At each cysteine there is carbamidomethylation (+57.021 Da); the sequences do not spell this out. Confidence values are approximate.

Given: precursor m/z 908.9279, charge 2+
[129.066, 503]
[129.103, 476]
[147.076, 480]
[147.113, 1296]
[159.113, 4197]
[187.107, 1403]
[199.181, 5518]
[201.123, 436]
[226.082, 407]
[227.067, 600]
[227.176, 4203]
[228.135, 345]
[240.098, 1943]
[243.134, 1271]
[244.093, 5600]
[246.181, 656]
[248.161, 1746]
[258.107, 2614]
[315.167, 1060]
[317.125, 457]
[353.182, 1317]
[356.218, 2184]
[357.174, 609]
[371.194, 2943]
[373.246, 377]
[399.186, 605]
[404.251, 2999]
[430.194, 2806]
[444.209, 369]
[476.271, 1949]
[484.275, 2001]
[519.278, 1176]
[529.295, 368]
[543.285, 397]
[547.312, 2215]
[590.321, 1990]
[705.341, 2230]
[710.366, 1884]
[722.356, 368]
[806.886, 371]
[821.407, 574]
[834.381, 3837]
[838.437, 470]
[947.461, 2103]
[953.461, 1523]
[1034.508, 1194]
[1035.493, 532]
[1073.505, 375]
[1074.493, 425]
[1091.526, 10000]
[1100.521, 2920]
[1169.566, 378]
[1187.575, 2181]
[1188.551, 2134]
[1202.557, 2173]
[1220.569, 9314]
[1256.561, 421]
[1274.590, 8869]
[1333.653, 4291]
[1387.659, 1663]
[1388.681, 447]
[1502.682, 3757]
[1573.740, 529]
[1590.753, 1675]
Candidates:
- SVQDLSSFDQYATEVK [90%]
Modifications: none; Elemental formula: C79H121N19O30; Theoretical neutral mass: 1815.8527 Da; Matched intensity: 34%; Backbone bonds with an ion: 13 of 15; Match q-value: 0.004; Peptide ends: one end was not made by the enzyme; Order taken from the database: S1-V2, T13-E14
Interpreted peaks:
129.103 → y1-H2O
147.113 → y1
159.113 → a2
187.107 → b2
246.181 → y2
315.167 → b3
357.174 → internal QDL
430.194 → b4
444.209 → internal QDLS
476.271 → y4
529.295 → y5-H2O
543.285 → b5
547.312 → y5
710.366 → y6
806.886 → y14-H2O 2+
821.407 → y7-NH3
838.437 → y7
953.461 → y8
1100.521 → y9
1169.566 → y10-H2O
1187.575 → y10
1256.561 → y11-H2O
1274.590 → y11
1387.659 → y12
1502.682 → y13

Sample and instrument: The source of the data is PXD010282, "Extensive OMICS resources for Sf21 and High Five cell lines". Species in the dataset: Spodoptera frugiperda and Trichoplusia ni. Experimental condition: strain: High Five; material: cells; extract: tryptic peptides, high pH reversed-phase prefractionated; method: MaxQuant Andromeda peak list, HCD FTMS. Digestion of the proteins employed trypsin. Peaks come from MaxQuant's processed lists, in which most multiply charged fragments are given as 1+.